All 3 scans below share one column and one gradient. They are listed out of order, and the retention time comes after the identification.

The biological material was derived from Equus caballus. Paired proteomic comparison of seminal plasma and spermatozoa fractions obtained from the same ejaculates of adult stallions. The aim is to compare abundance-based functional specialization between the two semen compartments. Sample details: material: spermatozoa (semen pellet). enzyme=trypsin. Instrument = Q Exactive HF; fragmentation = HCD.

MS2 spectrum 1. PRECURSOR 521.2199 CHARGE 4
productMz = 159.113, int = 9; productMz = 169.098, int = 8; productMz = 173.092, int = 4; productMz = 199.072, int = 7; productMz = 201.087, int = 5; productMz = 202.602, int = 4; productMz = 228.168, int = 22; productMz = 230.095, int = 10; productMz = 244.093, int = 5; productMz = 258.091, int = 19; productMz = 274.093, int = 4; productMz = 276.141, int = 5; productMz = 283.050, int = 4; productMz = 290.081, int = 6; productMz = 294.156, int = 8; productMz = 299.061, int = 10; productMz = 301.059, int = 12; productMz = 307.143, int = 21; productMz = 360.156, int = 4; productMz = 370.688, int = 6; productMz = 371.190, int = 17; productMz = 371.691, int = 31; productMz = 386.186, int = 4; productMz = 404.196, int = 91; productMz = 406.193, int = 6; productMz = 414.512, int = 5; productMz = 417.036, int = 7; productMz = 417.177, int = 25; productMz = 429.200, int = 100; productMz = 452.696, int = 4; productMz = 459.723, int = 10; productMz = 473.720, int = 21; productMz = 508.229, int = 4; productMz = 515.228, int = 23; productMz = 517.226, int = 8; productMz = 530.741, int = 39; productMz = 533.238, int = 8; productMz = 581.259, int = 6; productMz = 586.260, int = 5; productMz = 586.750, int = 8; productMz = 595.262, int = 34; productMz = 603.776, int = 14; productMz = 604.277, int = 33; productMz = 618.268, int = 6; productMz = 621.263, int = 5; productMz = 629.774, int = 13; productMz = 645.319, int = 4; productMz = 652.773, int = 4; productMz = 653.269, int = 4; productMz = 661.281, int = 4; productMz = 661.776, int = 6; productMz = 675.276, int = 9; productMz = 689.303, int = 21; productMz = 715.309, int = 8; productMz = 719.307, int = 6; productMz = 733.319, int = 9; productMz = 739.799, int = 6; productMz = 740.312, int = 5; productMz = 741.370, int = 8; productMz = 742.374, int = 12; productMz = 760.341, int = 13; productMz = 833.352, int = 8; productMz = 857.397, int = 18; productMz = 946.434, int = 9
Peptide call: GVHC[Carbamidomethyl]QHNINEC[Carbamidomethyl]EAEPC[Carbamidomethyl]K
Match probability: 0.99
Ion assignments: 173.092 -> int. EA-CO; 201.087 -> int. EA; 202.602 -> y3(2+); 230.095 -> int. PC[Carbamidomethyl]-CO; 244.093 -> int. NE; 258.091 -> int. PC[Carbamidomethyl]; 290.081 -> int. EC[Carbamidomethyl]; 294.156 -> b3; 307.143 -> y2; 360.156 -> b6(2+); 386.186 -> y3-H2O; 404.196 -> y3; 417.177 -> b7(2+); 473.720 -> b8(2+); 515.228 -> y4-H2O; 530.741 -> b9(2+); 533.238 -> y4; 586.260 -> y5-H2O; 586.750 -> b10-NH3(2+); 595.262 -> b10(2+); 604.277 -> y5; 675.276 -> b11(2+); 715.309 -> y6-H2O; 719.307 -> b6; 733.319 -> y6; 739.799 -> b12(2+); 833.352 -> b7; 946.434 -> b8
Recorded at 14.7 min

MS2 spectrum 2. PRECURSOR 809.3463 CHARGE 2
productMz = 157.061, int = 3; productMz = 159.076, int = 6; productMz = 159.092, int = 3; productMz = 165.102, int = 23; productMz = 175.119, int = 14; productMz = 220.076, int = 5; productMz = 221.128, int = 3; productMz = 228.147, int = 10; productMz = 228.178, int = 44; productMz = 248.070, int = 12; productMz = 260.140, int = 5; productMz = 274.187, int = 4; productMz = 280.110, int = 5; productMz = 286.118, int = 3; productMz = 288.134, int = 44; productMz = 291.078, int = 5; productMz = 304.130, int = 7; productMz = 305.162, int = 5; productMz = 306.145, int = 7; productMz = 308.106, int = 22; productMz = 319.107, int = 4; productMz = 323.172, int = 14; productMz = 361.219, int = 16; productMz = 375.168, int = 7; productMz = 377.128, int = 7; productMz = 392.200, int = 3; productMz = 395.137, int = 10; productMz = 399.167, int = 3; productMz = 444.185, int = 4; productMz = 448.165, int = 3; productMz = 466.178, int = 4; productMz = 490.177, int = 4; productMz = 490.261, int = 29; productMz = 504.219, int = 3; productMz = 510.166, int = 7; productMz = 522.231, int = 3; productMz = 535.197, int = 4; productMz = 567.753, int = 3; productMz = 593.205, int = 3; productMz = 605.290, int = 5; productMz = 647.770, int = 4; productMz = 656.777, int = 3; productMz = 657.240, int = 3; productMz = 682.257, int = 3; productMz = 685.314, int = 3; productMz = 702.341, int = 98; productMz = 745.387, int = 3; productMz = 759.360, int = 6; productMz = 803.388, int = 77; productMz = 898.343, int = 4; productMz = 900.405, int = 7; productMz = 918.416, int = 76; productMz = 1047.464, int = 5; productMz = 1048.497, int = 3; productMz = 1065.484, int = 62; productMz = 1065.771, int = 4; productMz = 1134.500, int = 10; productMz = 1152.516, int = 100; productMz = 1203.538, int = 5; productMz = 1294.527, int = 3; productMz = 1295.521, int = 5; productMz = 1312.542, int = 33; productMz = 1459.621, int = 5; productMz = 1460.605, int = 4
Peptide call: GTFC[Carbamidomethyl]SFDTPDESVR
Match probability: 0.99
Ion assignments: 159.076 -> b2; 175.119 -> y1; 220.076 -> int. C[Carbamidomethyl]S-CO; 248.070 -> int. C[Carbamidomethyl]S; 274.187 -> y2; 280.110 -> int. FC[Carbamidomethyl]-CO; 288.134 -> b3-H2O; 306.145 -> b3; 308.106 -> int. FC[Carbamidomethyl]; 361.219 -> y3; 377.128 -> int. FC[Carbamidomethyl]S-H2O; 395.137 -> int. FC[Carbamidomethyl]S; 448.165 -> b4-H2O; 466.178 -> b4; 490.261 -> y4; 510.166 -> int. C[Carbamidomethyl]SFD; 535.197 -> b5-H2O; 567.753 -> y10-H2O(2+); 605.290 -> y5; 647.770 -> y11-H2O(2+); 656.777 -> y11(2+); 682.257 -> b6-H2O; 685.314 -> y6-NH3; 702.341 -> y6; 803.388 -> y7; 898.343 -> b8-H2O; 900.405 -> y8-H2O; 918.416 -> y8; 1047.464 -> y9-H2O; 1065.484 -> y9; 1134.500 -> y10-H2O; 1152.516 -> y10; 1294.527 -> y11-H2O; 1295.521 -> y11-NH3; 1312.542 -> y11; 1459.621 -> y12
Recorded at 32.5 min

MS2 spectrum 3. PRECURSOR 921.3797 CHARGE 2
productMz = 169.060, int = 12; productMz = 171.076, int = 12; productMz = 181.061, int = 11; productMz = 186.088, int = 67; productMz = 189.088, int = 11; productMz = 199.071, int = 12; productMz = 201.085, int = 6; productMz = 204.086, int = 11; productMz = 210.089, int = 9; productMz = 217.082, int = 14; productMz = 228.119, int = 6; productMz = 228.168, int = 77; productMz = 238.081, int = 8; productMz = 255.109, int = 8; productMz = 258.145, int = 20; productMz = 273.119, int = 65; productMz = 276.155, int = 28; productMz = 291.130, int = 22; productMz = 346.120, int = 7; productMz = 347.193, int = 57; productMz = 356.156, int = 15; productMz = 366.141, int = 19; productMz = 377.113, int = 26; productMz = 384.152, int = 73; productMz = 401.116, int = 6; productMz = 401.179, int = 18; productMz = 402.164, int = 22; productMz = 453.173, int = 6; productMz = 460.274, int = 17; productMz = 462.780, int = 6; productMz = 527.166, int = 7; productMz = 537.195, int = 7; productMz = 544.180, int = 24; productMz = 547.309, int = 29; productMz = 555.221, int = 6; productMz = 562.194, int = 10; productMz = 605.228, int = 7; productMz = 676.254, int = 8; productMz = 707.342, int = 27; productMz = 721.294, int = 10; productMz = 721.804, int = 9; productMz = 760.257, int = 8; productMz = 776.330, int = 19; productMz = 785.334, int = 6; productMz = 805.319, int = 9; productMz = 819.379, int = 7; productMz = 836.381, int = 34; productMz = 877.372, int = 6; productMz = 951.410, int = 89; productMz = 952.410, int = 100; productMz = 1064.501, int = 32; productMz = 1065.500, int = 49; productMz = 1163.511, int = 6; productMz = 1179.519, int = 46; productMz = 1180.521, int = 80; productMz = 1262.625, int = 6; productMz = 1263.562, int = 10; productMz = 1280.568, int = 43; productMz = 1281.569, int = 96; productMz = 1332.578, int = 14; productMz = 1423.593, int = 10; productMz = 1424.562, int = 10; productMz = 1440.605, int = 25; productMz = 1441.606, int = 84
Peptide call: ESGQC[Carbamidomethyl]TDIDEC[Carbamidomethyl]SLAEK
Match probability: 0.99
Ion assignments: 186.088 -> int. GQ; 189.088 -> a2; 199.071 -> b2-H2O; 201.085 -> int. AE; 217.082 -> b2; 255.109 -> int. SGQ-H2O; 258.145 -> y2-H2O; 273.119 -> int. SGQ; 276.155 -> y2; 346.120 -> int. GQC[Carbamidomethyl]; 347.193 -> y3; 377.113 -> int. C[Carbamidomethyl]TD; 384.152 -> b4-H2O; 402.164 -> b4; 460.274 -> y4; 544.180 -> b5-H2O; 547.309 -> y5; 562.194 -> b5; 707.342 -> y6; 760.257 -> b7-H2O; 776.330 -> y13-NH3(2+); 836.381 -> y7; 951.410 -> y8; 952.410 -> y8 iso1; 1064.501 -> y9; 1179.519 -> y10; 1280.568 -> y11; 1440.605 -> y12
Recorded at 26.4 min